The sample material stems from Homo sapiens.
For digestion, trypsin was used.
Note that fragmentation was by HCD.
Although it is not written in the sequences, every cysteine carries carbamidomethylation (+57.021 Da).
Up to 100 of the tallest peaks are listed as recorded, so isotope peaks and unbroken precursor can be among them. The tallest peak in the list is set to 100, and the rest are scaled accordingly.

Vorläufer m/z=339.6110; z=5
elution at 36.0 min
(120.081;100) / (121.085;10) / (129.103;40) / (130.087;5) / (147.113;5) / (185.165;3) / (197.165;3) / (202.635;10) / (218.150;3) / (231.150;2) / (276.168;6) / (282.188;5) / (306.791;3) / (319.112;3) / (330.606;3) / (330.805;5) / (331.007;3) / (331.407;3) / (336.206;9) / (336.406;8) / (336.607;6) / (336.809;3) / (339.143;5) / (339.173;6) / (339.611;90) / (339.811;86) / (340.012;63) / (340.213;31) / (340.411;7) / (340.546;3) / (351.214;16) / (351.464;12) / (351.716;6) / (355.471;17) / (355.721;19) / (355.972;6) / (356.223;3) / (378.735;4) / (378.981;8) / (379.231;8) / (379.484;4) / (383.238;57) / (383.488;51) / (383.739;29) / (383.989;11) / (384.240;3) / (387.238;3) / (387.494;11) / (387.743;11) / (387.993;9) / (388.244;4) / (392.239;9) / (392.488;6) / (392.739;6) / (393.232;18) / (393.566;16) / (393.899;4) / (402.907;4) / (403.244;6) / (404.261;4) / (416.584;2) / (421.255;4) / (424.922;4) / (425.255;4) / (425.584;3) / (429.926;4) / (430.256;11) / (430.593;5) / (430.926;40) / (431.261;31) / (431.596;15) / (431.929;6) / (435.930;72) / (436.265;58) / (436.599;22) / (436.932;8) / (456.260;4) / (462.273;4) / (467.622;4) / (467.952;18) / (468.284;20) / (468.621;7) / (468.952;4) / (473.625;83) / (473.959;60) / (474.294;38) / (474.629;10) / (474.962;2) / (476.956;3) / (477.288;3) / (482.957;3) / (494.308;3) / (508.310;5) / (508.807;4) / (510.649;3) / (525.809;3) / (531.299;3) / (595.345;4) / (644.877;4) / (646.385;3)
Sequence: FKIVRTFRIETRK
Certainty: 99%
Runners-up: -
PTMs: none | Chemical formula: C78H132N24O18 | Precursor error: +2.0 ppm | Backbone bonds with an ion: 7 of 12 | Organism: Homo sapiens
Matched peaks: Imm-F (120.081), Imm-F iso1 (121.085), y1-H2O (129.103), y1-NH3 (130.087), y1 (147.113), y3(2+) (202.635), b2 (276.168), precursor-NH3(5+) (336.206), precursor-NH3(5+) iso1 (336.406), precursor-NH3(5+) iso2 (336.607), precursor-NH3(5+) iso3 (336.809), precursor(5+) (339.611), precursor(5+) iso1 (339.811), precursor(5+) iso2 (340.012), precursor(5+) iso3 (340.213), y3-NH3 (387.238), y6-NH3(2+) (393.232), y9(3+) (402.907), y9(3+) iso1 (403.244), y3 (404.261), b10(3+) (430.926), b10(3+) iso1 (431.261), b10(3+) iso2 (431.596), b10(3+) iso3 (431.929), y10(3+) (435.930), y10(3+) iso1 (436.265), y10(3+) iso2 (436.599), y10(3+) iso3 (436.932), y11(3+) (473.625), y11(3+) iso1 (473.959), y11(3+) iso2 (474.294), y11(3+) iso3 (474.629), y8(2+) (525.809), y9-NH3(2+) (595.345), y10-NH3(2+) (644.877), y5 (646.385)